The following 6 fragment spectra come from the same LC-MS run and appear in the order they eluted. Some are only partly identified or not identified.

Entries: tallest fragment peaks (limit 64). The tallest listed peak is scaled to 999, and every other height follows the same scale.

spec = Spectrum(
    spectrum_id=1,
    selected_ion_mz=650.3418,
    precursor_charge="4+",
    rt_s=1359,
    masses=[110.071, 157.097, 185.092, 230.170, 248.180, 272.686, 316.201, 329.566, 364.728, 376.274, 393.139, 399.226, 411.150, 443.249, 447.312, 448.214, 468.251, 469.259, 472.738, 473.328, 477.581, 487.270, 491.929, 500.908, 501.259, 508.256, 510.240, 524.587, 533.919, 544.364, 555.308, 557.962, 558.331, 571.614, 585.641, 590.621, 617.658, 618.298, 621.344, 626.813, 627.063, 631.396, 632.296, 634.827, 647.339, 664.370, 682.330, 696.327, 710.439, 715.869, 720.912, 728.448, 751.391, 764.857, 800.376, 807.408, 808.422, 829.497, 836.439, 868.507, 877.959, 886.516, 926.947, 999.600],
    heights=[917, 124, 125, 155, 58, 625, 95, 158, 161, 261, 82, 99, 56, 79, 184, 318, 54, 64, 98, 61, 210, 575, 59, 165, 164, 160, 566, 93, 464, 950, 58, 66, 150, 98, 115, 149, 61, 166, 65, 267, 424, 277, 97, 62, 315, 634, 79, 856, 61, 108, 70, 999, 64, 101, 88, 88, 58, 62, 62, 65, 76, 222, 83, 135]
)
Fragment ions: y_1 at 376.274, y_2 at 447.312, y_3 at 544.364, y_3 2+ at 272.686, y_4 at 631.396, y_4 2+ at 316.201, y_5 at 728.448, y_5 2+ at 364.728, y_6 at 829.497, y_7 at 886.516, y_8 at 999.600, b_6 2+ at 448.214, b_10 2+ at 632.296, b_11 2+ at 696.327, b_12 2+ at 764.857, b_12 3+ at 510.240, b_13 2+ at 800.376, b_13 3+ at 533.919, b_14 3+ at 571.614, b_15 3+ at 590.621, y_5-H2O at 710.439, y_7-H2O at 868.507, b_3-H3PO4 at 487.270, b_6-H3PO4 2+ at 399.226, b_11-H3PO4 2+ at 647.339, b_12-H3PO4 2+ at 715.869, b_13-H3PO4 2+ at 751.391, b_15-H3PO4 2+ at 836.439, b_16-H2O 2+ at 926.947, PS-CO internal at 157.097, PS internal at 185.092, H immonium at 110.071, whole tag at 230.170
Proposed peptides:
* [TMT6plex]-TSS[Phospho]PGRPAEAQHALGTPSPAK[TMT6plex]	65%
* [TMT6plex]-TS[Phospho]SPGRPAEAQHALGTPSPAK[TMT6plex]	20%
* [TMT6plex]-T[Phospho]SSPGRPAEAQHALGTPSPAK[TMT6plex]	10%
The peaks do not settle the modification site.
Protein's organism: Danio rerio

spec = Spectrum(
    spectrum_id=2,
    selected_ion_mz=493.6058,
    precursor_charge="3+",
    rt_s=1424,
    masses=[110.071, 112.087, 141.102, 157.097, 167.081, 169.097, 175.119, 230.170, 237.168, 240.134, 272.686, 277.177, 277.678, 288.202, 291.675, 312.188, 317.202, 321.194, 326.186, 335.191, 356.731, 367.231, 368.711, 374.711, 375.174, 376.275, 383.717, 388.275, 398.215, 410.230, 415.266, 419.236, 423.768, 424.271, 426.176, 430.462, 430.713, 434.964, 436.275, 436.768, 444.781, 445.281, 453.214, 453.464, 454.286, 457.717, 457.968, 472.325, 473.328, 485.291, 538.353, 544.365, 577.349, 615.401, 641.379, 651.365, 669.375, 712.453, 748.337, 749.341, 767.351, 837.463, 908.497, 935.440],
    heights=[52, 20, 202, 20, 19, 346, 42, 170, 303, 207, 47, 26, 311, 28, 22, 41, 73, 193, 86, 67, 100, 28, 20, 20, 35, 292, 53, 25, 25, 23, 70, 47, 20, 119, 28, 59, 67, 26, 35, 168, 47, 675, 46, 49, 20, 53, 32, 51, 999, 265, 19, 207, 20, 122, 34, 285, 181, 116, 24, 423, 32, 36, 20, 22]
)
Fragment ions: y_1 at 376.275, y_2 at 473.328, y_2 2+ at 237.168, y_3 at 544.365, y_3 2+ at 272.686, y_4 at 615.401, y_5 at 712.453, y_5 2+ at 356.731, b_1 at 317.202, b_5 at 767.351, b_7 at 935.440, b_3-H3PO4 at 485.291, b_5-H3PO4 at 669.375, b_5-H2O at 749.341, b_7-H3PO4 at 837.463, b_8-H3PO4 at 908.497, a_2 at 388.275, PA-CO internal at 141.102, PA internal at 169.097, PAA internal at 240.134, whole tag at 230.170
Proposed peptides:
* [TMT6plex]-SVS[Phospho]PSPAAPK[TMT6plex]	99%
Formula: C57[13C]8H110N13[15N]2O21P
Share of listed intensity explained: 57%
Protein's organism: Danio rerio
Residues whose order the peaks leave open: V2-S5

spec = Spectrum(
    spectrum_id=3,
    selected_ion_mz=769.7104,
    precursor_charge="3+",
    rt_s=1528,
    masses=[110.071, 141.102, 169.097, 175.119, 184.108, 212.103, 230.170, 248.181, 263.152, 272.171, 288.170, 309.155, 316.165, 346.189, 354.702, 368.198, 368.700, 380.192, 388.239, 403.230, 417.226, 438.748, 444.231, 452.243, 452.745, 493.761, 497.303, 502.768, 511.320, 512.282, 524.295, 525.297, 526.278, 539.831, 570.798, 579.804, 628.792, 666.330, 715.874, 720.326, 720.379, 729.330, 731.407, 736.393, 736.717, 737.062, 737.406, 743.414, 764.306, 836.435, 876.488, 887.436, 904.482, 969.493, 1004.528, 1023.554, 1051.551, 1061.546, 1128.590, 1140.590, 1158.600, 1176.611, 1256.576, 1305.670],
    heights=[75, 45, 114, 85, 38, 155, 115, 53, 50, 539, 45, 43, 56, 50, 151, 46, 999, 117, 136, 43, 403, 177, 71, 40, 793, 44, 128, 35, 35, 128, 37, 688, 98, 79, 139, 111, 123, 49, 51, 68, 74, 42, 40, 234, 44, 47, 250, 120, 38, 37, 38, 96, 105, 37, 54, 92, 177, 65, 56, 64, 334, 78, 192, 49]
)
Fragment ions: y_1 at 175.119, y_2 at 272.171, y_6 at 764.306, y_12 at 1256.576, y_12 2+ at 628.792, b_2 at 388.239, b_3 at 525.297, b_3 2+ at 263.152, b_5 at 736.393, b_5 2+ at 368.700, b_6 2+ at 417.226, b_7 at 904.482, b_7 2+ at 452.745, b_8 at 1051.551, b_8 2+ at 526.278, b_13 2+ at 715.874, y_6-H3PO4 at 666.330, y_8-H3PO4 at 836.435, y_10-H3PO4 at 1004.528, y_10-H3PO4 2+ at 502.768, y_11-H3PO4 at 1061.546, y_12-H3PO4 at 1158.600, y_12-H3PO4 2+ at 579.804, y_13-H3PO4 at 1305.670, y_14-NH3 2+ at 729.330, b_7-NH3 2+ at 444.231, b_18-H3PO4 2+ at 969.493, a_3 at 497.303, a_7 at 876.488, a_8 at 1023.554, PA-CO internal at 141.102, PA internal at 169.097, PN-CO internal at 184.108, PN internal at 212.103, PNP internal at 309.155, PAF internal at 316.165, PNPA internal at 380.192, H immonium at 110.071, whole tag at 230.170
Proposed peptides:
* [TMT6plex]-SAHPNPAFPGPAGIHTSS[Phospho]PR	90%
* [TMT6plex]-SAHPNPAFPGPAGIHTS[Phospho]SPR	5%
The peaks do not settle the modification site.
Formula: C96[13C]4H153N29[15N]O31P
Share of listed intensity explained: 77%
Protein's organism: Danio rerio
Residues whose order the peaks leave open: S1-A2, P4-N5, P9-G13, H15-S18

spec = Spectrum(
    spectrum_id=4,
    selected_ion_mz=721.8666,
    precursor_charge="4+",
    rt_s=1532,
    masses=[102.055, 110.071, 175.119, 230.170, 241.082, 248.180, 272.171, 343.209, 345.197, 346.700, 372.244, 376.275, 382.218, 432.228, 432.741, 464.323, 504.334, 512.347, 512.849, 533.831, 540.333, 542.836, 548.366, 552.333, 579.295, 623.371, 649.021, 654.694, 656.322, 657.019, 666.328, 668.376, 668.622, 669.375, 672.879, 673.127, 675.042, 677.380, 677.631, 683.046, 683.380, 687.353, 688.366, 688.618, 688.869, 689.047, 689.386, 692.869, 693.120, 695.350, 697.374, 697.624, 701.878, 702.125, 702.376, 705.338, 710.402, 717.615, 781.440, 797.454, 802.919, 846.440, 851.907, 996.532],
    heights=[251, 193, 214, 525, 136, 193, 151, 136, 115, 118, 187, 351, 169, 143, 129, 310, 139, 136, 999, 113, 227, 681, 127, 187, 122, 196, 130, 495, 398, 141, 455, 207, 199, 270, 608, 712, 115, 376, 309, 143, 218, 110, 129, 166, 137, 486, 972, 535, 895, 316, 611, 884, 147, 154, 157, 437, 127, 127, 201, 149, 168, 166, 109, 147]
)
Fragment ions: y_1 at 175.119, y_2 at 272.171, y_3 at 343.209, y_8 2+ at 542.836, b_4 at 552.333, b_5 at 623.371, b_6 at 710.402, b_7 at 781.440, b_9 at 996.532, y_8-H2O 2+ at 533.831, y_14-H3PO4 2+ at 846.440, b_16-H3PO4 2+ at 851.907, precursor-H3PO4 4+ at 697.374, precursor-NH3 4+ at 717.615, whole tag at 230.170, precursor-H3PO4 4+ isotope at 697.624
Proposed peptides:
* [TMT6plex]-PGPAASATNVGASS[Phospho]RS[Phospho]PSK[TMT6plex]TVAPR	35%
* [TMT6plex]-PGPAASATNVGAS[Phospho]SRS[Phospho]PSK[TMT6plex]TVAPR	30%
* [TMT6plex]-PGPAASATNVGASSRS[Phospho]PS[Phospho]K[TMT6plex]TVAPR	5%
* [TMT6plex]-PGPAASATNVGAS[Phospho]S[Phospho]RSPSK[TMT6plex]TVAPR	5%
The peaks do not settle the modification site.

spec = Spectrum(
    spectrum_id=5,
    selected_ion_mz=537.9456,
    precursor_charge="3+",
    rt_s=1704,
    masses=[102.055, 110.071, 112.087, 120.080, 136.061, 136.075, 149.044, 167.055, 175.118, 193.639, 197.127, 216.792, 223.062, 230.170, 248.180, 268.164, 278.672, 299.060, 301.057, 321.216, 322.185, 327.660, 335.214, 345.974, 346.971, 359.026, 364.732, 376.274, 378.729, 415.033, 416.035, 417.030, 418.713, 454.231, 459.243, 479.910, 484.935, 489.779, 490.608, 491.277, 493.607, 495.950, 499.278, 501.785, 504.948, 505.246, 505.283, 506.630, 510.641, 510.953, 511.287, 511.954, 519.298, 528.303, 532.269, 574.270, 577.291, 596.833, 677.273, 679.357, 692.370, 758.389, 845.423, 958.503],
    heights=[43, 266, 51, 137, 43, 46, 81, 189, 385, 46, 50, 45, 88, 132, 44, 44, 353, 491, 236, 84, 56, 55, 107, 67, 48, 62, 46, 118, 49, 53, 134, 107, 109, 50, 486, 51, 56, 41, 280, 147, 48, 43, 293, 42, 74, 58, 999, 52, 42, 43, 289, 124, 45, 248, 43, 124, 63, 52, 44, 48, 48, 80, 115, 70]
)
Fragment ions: y_1 at 175.118, y_2 at 322.185, y_3 at 459.243, y_4 at 574.270, y_6 at 758.389, y_7 at 845.423, y_8 at 958.503, b_1 2+ at 193.639, b_3 2+ at 327.660, b_8 2+ at 577.291, b_3-H3PO4 2+ at 278.672, b_4-H3PO4 2+ at 335.214, b_5-H3PO4 2+ at 378.729, b_5-H2O 2+ at 418.713, b_6-H2O 2+ at 454.231, b_8-H3PO4 2+ at 528.303, b_9-H3PO4 2+ at 596.833, precursor-H3PO4 3+ at 505.283, precursor-NH3 3+ at 532.269, H immonium at 110.071, R-NH3 immonium at 112.087, F immonium at 120.080, whole tag at 230.170
Proposed peptides:
* [TMT6plex]-RTS[Phospho]LSAIDHFR	90%
* [TMT6plex]-RT[Phospho]SLSAIDHFR	5%
The peaks do not settle the modification site.
Formula: C64[13C]4H112N20[15N]O22P
Share of listed intensity explained: 51%
Protein's organism: Danio rerio
Residues whose order the peaks leave open: T2-S3, A6-I7

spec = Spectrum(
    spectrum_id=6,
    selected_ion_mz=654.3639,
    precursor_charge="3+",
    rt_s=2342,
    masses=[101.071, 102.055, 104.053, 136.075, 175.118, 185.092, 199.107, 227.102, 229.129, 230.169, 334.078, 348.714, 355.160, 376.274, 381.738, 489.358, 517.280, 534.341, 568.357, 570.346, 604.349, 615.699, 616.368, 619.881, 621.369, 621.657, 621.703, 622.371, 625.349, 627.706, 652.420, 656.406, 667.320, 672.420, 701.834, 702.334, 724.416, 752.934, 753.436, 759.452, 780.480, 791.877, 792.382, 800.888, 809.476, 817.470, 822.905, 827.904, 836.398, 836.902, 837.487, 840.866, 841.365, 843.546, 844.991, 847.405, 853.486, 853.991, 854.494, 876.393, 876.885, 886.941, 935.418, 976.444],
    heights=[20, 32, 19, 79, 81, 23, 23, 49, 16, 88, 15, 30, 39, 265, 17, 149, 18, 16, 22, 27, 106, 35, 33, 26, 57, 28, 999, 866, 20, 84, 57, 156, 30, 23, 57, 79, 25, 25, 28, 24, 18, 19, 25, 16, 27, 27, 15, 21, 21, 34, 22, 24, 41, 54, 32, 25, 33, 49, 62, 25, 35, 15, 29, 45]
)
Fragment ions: y_1 at 175.118, y_6 at 656.406, y_10 2+ at 570.346, y_11 2+ at 619.881, y_2-NH3 at 229.129, y_7-H2O at 753.436, b_4-H3PO4 at 625.349, b_5-H3PO4 at 724.416, b_6-H3PO4 at 837.487, b_9-H3PO4 2+ at 604.349, b_12-H3PO4 2+ at 752.934, b_13-H3PO4 2+ at 809.476, b_14-H3PO4 2+ at 844.991, precursor-H3PO4 3+ at 621.703, Q immonium at 101.071, whole tag at 230.169
Proposed peptides:
* [TMT6plex]-PTQS[Phospho]VLVRDPSLLAR	65%
* [TMT6plex]-PT[Phospho]QSVLVRDPSLLAR	30%
The peaks do not settle the modification site.
Protein's organism: Danio rerio

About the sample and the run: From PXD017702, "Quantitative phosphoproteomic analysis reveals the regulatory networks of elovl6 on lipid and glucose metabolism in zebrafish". The sample was obtained from Danio rerio. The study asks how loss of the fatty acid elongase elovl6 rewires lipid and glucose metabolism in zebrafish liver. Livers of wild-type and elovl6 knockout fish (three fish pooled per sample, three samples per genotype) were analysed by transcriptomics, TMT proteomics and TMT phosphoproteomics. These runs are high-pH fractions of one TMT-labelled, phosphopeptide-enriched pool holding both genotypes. The proteins had been digested by trypsin. Mass spectrometer: Q Exactive Plus. Fragmentation method: HCD.